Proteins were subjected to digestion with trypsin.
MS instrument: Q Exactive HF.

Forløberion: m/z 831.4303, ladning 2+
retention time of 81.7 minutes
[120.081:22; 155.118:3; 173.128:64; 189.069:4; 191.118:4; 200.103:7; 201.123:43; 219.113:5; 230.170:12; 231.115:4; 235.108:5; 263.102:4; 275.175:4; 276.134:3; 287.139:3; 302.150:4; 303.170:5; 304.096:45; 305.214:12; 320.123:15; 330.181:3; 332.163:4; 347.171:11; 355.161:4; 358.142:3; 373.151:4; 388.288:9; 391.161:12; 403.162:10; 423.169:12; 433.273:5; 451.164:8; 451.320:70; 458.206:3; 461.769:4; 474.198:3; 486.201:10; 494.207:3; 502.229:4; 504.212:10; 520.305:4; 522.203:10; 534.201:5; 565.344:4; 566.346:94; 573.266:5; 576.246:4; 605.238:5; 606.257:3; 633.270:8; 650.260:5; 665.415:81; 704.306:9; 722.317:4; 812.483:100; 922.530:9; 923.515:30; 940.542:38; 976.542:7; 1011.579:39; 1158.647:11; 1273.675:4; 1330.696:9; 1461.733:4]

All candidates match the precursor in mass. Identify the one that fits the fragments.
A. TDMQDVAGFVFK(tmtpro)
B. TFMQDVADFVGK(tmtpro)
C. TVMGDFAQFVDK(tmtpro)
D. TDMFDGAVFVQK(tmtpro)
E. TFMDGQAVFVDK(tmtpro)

TVMGDFAQFVDK(tmtpro), labeled C.

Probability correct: 99%
Assigned peaks:
* 120.081 = F immonium
* 173.128 = a2
* 189.069 = internal-MG
* 191.118 = internal-FA-CO
* 200.103 = internal-AQ
* 201.123 = b2
* 219.113 = internal-FA
* 231.115 = internal-VM
* 235.108 = internal-DF-CO
* 263.102 = internal-DF
* 276.134 = internal-QF
* 304.096 = internal-MGD
* 305.214 = tag ion
* 320.123 = internal-GDF
* 332.163 = b3
* 347.171 = internal-FAQ
* 391.161 = internal-GDFA
* 403.162 = internal-VMGD
* 451.164 = internal-MGDF
* 451.320 = y1
* 486.201 = b5-H2O
* 504.212 = b5
* 566.346 = y2
* 633.270 = b6-H2O
* 665.415 = y3
* 704.306 = b7-H2O
* 722.317 = b7
* 812.483 = y4
* 922.530 = y5-H2O
* 923.515 = y5-NH3
* 940.542 = y5
* 1011.579 = y6
* 1158.647 = y7
* 1273.675 = y8
* 1330.696 = y9
* 1461.733 = y10